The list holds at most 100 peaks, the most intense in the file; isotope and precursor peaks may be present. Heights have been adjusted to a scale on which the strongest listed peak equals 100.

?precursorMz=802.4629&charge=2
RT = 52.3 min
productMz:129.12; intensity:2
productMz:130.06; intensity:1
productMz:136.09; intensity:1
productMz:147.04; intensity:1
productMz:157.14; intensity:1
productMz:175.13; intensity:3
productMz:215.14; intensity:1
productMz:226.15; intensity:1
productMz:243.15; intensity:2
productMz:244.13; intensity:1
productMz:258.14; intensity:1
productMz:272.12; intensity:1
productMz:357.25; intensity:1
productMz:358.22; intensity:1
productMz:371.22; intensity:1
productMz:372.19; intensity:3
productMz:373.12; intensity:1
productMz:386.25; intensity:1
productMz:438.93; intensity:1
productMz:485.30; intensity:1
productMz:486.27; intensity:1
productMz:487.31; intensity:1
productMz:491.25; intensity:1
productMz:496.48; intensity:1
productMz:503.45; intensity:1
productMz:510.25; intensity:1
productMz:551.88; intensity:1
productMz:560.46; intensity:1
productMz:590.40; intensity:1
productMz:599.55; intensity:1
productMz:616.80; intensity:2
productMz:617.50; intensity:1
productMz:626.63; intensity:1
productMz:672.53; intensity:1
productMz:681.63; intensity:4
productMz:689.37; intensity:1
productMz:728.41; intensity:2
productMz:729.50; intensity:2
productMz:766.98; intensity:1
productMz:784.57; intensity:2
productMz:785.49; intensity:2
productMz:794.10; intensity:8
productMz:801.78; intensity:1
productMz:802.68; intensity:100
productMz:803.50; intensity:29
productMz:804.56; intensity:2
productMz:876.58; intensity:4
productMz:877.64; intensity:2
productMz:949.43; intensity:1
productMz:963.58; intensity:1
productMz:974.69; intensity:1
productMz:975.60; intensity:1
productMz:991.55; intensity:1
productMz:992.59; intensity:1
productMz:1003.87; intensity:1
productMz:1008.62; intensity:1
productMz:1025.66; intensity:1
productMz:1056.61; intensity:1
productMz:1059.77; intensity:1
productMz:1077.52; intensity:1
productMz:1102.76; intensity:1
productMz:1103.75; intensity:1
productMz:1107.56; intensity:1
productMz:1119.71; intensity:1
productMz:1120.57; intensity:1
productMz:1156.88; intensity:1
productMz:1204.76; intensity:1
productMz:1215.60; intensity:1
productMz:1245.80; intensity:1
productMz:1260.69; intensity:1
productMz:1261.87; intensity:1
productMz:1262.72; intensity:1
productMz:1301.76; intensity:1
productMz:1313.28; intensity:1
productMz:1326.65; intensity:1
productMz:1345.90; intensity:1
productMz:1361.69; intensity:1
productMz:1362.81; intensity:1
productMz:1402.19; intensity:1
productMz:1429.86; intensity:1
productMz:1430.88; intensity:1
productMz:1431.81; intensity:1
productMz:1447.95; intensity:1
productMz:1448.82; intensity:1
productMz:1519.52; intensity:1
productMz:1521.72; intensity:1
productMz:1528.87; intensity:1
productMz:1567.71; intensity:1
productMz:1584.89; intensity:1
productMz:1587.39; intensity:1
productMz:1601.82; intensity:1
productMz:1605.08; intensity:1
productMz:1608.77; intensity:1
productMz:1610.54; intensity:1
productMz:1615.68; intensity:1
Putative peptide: IEEIKDFLLTARR
Match confidence: high
Mods: none; Chemical formula: C72H122N20O21; Monoisotopic mass: 1602.9093 Da; Share of listed intensity explained: 18%; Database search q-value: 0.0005; Protein match: Large ribosomal subunit protein eL38 (RPL38, P63173); Location: 5-17; Neutral mass: 1602.911 Da
Ion assignments:
- y7, 876.58
- y11 2+, 681.63
- y1, 175.13
- b3, 372.19
- b6, 728.41
- y7 isotope, 877.64
- y10 2+, 616.80
- y6, 729.50
- b2, 243.15
- y7 2+, 438.93
- b12, 1429.86
- y9 2+, 560.46
- b12 isotope, 1430.88
- y4-NH3, 486.27
- y9-NH3, 1102.76
- y8 2+, 496.48
- y9, 1119.71
- y9-NH3 isotope, 1103.75
- a2, 215.14
- y11-H2O 2+, 672.53
- b4, 485.30
- b3 isotope, 373.12
- y8, 991.55
- y4, 503.45
- y9 isotope, 1120.57
- b2-NH3, 226.15
- y1-H2O, 157.14
- a11, 1245.80
- y11, 1361.69

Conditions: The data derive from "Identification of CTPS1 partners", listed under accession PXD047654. organism=Homo sapiens. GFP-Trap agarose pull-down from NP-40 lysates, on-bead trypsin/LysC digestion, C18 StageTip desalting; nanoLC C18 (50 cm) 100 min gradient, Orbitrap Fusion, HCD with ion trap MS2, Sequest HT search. Experimental condition: strain: HEK293T; material: cells; extract: GFP-Trap immunoprecipitate, on-bead tryptic digest. Proteolysis: trypsin. Tandem mass spectra were obtained on Orbitrap Fusion by means of HCD fragmentation. The fragment scans are low resolution (about ±0.5 m/z).